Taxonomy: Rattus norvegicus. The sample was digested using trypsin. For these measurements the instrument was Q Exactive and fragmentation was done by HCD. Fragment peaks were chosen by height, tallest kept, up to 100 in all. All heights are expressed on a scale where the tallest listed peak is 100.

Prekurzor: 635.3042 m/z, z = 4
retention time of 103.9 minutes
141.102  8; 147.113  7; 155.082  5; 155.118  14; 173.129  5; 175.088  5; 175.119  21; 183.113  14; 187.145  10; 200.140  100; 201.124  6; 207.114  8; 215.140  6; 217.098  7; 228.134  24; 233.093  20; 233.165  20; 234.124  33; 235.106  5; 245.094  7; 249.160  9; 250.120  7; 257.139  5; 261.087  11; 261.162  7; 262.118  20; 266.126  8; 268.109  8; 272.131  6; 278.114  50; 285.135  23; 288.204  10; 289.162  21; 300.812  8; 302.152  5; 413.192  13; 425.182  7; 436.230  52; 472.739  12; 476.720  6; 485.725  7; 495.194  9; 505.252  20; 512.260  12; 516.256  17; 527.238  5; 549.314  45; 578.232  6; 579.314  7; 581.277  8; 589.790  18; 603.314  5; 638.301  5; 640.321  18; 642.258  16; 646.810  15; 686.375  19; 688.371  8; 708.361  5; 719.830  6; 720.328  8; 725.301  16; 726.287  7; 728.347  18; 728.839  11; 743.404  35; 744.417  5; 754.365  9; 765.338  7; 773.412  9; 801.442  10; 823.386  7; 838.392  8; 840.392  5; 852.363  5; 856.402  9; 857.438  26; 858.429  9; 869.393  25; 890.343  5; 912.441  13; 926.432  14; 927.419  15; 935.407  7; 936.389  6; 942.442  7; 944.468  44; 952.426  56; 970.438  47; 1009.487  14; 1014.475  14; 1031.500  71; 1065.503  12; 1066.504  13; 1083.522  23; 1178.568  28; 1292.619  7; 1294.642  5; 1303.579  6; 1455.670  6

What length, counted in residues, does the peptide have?
Length: 21 residues.

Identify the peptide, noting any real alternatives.
#1 NIFHQNDTIYNFSSNGHLFNR (secure, 99%)

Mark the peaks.
175.119 y1; 289.162 y2; 436.230 y3; 549.314 y4; 686.375 y5; 743.404 y6; 857.438 y7; 944.468 y8; 472.739 y8²⁺; 1031.500 y9; 516.256 y9²⁺; 1178.568 y10; 589.790 y10²⁺; 1292.619 y11; 646.810 y11²⁺; 1455.670 y12; 728.347 y12²⁺; 228.134 b2; 512.260 b4; 640.321 b5; 754.365 b6; 869.393 b7; 970.438 b8; 485.725 b8²⁺; 1083.522 b9; 1014.475 y9-NH3; 581.277 y10-NH3²⁺; 638.301 y11-NH3²⁺; 719.830 y12-NH3²⁺; 852.363 b7-NH3; 952.426 b8-H2O; 476.720 b8-H2O²⁺; 1065.503 b9-H2O; 1066.504 b9-NH3; 200.140 a2; 942.442 a8; 187.145 internal-TI-CO; 207.114 internal-FS-CO; 215.140 internal-TI; 217.098 internal-FS-H2O; 233.165 internal-IF-CO; 234.124 internal-NF-CO; 235.106 internal-FS; 250.120 internal-YN-CO; 257.139 internal-FH-CO; 261.162 internal-IF; 262.118 internal-NF; 266.126 internal-HQ; 278.114 internal-YN; 285.135 internal-FH; 413.192 internal-FHQ; 425.182 internal-YNF; 495.194 internal-HQND; 527.238 internal-FHQN; 720.328 y12-NH3²⁺ isotope